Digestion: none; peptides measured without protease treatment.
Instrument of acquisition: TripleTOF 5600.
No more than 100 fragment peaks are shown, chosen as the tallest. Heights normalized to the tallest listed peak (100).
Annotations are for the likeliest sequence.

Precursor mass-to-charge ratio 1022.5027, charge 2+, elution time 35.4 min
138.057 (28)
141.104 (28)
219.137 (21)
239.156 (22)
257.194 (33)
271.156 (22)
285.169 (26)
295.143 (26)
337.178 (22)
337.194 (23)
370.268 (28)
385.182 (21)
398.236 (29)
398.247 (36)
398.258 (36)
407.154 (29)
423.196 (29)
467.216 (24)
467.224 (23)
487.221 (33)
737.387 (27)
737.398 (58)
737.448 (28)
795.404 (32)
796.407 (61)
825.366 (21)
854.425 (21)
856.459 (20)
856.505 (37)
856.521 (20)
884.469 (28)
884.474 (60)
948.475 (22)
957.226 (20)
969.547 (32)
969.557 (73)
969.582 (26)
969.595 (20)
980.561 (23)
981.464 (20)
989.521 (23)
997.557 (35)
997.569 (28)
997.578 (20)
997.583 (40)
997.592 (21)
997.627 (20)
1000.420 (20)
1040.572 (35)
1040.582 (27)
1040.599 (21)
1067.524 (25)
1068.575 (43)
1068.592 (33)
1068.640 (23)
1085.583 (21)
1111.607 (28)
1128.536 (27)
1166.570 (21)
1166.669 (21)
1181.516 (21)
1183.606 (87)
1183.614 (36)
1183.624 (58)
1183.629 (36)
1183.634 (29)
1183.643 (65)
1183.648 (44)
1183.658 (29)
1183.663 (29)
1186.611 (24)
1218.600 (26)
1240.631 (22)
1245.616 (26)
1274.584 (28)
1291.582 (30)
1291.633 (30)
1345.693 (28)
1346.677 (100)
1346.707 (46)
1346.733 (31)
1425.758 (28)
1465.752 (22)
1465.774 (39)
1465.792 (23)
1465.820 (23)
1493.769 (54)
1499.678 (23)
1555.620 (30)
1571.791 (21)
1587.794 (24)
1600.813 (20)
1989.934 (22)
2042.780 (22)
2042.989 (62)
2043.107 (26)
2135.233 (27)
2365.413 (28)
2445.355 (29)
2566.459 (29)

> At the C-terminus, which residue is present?
Q = glutamine.

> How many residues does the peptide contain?
Peptide length = 17 residues.

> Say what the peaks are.
b2 +RQ (285.169), b3 +I (398.247), b6 +PQN (737.398), b7 +F (884.474), b8 +I (997.557), b9 +A (1068.592), b10 +D (1183.624), b11 +Y (1346.677), b12 +F (1493.769), b8-NH3 (980.561), b10-NH3 (1166.570), a3 (370.268), a8 (969.557), a9 (1040.599), a12 (1465.752)

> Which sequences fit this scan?
RQIPQNFIADYFETSSQ
Estimated confidence: high
Not ruled out: nothing close

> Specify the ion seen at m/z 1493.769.
The ion b12 accounts for m/z 1493.769: the first 12 residues (RQIPQNFIADYF), charge 1+.

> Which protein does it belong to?
C-C motif chemokine 3-like 1 (CCL3L1, P16619), residues 41 to 57 (shared; other genes: 1).

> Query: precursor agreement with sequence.
Referenced to the computed m/z of 1022.4922, the error is +10.3 ppm.

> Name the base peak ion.
m/z: 1346.677 | Ion: b11 | Description: the first 11 residues (RQIPQNFIADY), charge 1+